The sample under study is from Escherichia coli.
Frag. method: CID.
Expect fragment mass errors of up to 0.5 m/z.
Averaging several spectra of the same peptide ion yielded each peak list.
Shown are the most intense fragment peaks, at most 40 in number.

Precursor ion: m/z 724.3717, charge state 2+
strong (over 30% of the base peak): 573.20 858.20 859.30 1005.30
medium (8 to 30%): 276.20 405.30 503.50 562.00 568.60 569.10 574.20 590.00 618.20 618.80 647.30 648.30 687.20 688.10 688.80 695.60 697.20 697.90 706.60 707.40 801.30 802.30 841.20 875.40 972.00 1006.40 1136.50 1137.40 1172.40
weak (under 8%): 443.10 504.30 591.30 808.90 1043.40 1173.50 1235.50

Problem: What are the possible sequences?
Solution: LVVMFGNNPAETR (prob. 99%)

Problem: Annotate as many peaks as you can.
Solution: 858.20 y8; 573.20 y5; 1005.30 y9; 859.30 y8 13C; 618.20 y11 2+; 801.30 y7; 1006.40 y9 13C; 590.00 b5; 1136.50 y10; 687.20 y6; 276.20 y2; 1172.40 b11; 405.30 y3; 503.50 y9 2+; 568.60 y10 2+; 574.20 y5 13C; 1137.40 y10 13C; 841.20 y8-NH3; 875.40 b8; 647.30 b6; 688.10 y6 13C; 802.30 y7 13C; 443.10 b4; 1173.50 b11 13C; 1043.40 b10; 1235.50 y11